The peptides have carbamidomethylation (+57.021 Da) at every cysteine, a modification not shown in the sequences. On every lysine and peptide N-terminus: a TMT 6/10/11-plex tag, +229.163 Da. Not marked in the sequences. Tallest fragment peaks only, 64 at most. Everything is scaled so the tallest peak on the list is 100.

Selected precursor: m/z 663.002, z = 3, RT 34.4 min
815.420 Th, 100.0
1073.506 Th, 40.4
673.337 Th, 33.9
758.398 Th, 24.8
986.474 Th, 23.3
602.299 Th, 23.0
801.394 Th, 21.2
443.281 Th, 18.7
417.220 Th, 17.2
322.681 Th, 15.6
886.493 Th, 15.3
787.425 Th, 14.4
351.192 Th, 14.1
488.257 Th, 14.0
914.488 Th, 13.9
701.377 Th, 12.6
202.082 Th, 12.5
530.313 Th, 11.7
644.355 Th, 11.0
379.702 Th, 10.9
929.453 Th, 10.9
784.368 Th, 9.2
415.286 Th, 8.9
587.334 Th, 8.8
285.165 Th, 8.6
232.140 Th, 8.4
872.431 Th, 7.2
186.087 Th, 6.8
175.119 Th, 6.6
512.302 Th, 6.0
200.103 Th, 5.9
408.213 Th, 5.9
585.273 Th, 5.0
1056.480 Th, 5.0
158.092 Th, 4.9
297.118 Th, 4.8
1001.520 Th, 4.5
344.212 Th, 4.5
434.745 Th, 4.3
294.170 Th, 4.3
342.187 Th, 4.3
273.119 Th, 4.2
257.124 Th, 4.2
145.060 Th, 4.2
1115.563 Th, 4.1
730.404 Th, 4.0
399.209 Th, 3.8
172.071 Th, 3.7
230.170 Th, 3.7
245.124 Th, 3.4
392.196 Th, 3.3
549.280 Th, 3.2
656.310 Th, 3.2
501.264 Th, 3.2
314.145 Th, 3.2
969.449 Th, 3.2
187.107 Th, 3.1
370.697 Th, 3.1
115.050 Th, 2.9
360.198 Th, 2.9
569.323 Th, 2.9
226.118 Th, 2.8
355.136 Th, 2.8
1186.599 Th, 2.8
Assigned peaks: 175.119 = y1 +R, 232.140 = y2 +G, 360.198 = y3 +Q, 417.220 = y4 +G, 488.257 = y5 +A, 602.299 = y6 +N, 673.337 = y7 +A, 801.394 = y8 +Q, 872.431 = y9 +A, 929.453 = y10 +G, 986.474 = y11 +G, 1073.506 = y12 +S, 344.212 = b2 +GG, 443.281 = b3 +V, 530.313 = b4 +S, 587.334 = b5 +G, 644.355 = b6 +G, 701.377 = b7 +G, 758.398 = b8 +G, 815.420 = b9 +G, 914.488 = b10 +V, 1001.520 = b11 +S, 1115.563 = b13 +GG, 1186.599 = b14 +A, 158.092 = y1-NH3, 342.187 = y3-H2O, 399.209 = y4-H2O, 585.273 = y6-NH3, 656.310 = y7-NH3, 784.368 = y8-NH3, 969.449 = y11-NH3, 1056.480 = y12-NH3, 512.302 = b4-H2O, 569.323 = b5-H2O, 415.286 = a3, 730.404 = a8, 787.425 = a9, 886.493 = a10, 115.050 = internal GG, 145.060 = internal SG, 172.071 = internal GGG, 186.087 = internal AN, 187.107 = internal VS, 200.103 = internal AQ, 202.082 = internal SGG, 257.124 = internal GAQ, 273.119 = internal SGGA, 314.145 = internal QAN, 230.170 = whole tag
First choice: GGVSGGGGGVSGGAQANAGQGR, near certain
Chemical formula: C75[13C]4H132N29[15N]O30; Share of listed intensity explained: 86%; Cleavages seen: 20 of 21; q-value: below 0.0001; Precursor neutral mass: 1985.984 Da; Residues whose order the peaks leave open: G1-G2

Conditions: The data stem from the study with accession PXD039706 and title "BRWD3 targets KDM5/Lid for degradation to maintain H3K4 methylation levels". This one is from Drosophila melanogaster. Recorded for this sample: material: embryos; time: 18-24 h after egg laying; extract: anti-HA immunoprecipitation; mixed conditions: BRWD3-HA IP and Oregon-R control IP, 3 replicates each. The protease here was trypsin. Spectra were acquired by HCD fragmentation; the instrument was Orbitrap Fusion.